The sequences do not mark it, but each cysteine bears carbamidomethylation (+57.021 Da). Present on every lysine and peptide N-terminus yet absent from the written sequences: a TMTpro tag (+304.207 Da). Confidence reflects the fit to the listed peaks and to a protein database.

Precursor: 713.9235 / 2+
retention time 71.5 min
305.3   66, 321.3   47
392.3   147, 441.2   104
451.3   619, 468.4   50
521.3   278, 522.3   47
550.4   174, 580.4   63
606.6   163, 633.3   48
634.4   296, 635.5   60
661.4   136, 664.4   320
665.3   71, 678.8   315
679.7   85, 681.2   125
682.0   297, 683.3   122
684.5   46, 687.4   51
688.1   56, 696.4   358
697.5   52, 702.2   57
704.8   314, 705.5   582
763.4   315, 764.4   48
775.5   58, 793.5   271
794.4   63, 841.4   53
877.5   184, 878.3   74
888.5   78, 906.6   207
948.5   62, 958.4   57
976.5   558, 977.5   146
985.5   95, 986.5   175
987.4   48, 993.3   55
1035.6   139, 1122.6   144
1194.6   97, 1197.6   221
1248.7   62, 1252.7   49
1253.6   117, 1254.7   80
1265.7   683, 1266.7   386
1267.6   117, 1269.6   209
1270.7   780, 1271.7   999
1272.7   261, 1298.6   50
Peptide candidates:
* SEIENVK [confident]
Modifications: only the fixed ones
Chemical formula: C50[13C]14H109N11[15N]4O20
Monoisotopic mass: 1425.8324 Da
Precursor error: +0.0 ppm
Cleavages seen: 6 of 6
Protein match: Keratin, type II cytoskeletal 71 (KRT71, Q3SY84)
Protein positions: 360-366
Protein's organism: Homo sapiens
Precursor neutral mass: 1425.832 Da
Peak identities: 451.3 [y(1)]; 550.4 [y(2)]; 664.4 [y(3)]; 793.5 [y(4)]; 906.6 [y(5)]; 1035.6 [y(6)]; 392.3 [b(1)]; 521.3 [b(2)]; 634.4 [b(3)]; 763.4 [b(4)]; 877.5 [b(5)]; 976.5 [b(6)]; 775.5 [y(4)-H2O]; 888.5 [y(5)-H2O]; 958.4 [b(6)-H2O]; 948.5 [a(6)]; 704.8 [p-H2O^2]; 522.3 [b(2) isotope]; 635.5 [b(3) isotope]; 665.3 [y(3) isotope]; 764.4 [b(4) isotope]; 794.4 [y(4) isotope]; 878.3 [b(5) isotope]; 977.5 [b(6) isotope]

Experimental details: The sample was sourced from Homo sapiens. Sample details: strain: HEK293; material: streptavidin pulldown of cell lysate; extract: biotinylated proteins (BASU proximity labelling, streptavidin enrichment); mixed conditions: ZIKV sfRNA-BoxB or control RNA motif, Zika virus or mock infection. Digestion of the proteins employed trypsin. The instrument was Q Exactive HF, and the fragmentation method was CID. MS2 resolution: low (0.5 m/z tolerance).